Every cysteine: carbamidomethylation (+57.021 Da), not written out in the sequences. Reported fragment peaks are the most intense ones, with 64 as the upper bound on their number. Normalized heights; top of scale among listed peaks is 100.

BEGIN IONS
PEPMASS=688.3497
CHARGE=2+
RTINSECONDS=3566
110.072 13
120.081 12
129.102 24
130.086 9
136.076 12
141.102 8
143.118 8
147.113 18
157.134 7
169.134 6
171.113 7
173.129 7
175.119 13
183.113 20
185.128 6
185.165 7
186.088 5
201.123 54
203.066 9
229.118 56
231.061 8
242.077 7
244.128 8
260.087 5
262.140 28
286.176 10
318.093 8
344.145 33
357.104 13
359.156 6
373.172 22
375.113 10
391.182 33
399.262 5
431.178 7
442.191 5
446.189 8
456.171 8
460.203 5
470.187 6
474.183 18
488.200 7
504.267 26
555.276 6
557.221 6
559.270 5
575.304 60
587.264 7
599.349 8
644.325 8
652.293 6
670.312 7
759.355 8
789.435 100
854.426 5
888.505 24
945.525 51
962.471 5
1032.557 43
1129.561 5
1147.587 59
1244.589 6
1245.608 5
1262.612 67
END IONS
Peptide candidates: {"IDDSGVTIAIEDK": 0.99}
PTMs: none
Formula: C58H98N14O24
Precursor mass error: -2.2 ppm
Matched intensity: 78%
Backbone bonds with an ion: 11 of 12
Protein match: Cell envelope biogenesis protein LolA (F7D13_03205, A0ABX6EI54)
Protein positions: 232-244
Neutral mass: 1374.685 Da
Ions assigned: 789.435: y(7), 1262.612: y(12), 575.304: y(5), 1147.587: y(11), 229.118: b(2), 201.123: a(2), 945.525: y(9), 1032.557: y(10), 344.145: b(3), 391.182: y(3), 262.140: y(2), 504.267: y(4), 129.102: y(1)-18, 888.505: y(8), 373.172: y(3)-18, 147.113: y(1), 286.176: int(TIA), 375.113: int(DDSG), 130.086: y(1)-17, 203.066: int(DS), 244.128: y(2)-18, 318.093: int(DDS), 231.061: int(DD), 488.200: b(5), 431.178: b(4), 242.077: int(DSG-18), 157.134: int(IA-28), 587.264: b(6), 470.187: b(5)-18, 185.128: int(IA), 359.156: int(DSGV), 260.087: int(DSG), 460.203: a(5), 399.262: int(TIAI), 559.270: a(6), 854.426: b(9)-18

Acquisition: Sample organism: Methylocystis hydrogenophila. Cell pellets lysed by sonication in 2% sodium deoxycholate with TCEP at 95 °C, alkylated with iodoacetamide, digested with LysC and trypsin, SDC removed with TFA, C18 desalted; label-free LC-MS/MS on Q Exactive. Sample conditions: strain: SC2; material: cells. The peptides come from proteins digested with trypsin. Mass spectrometer used: Q Exactive.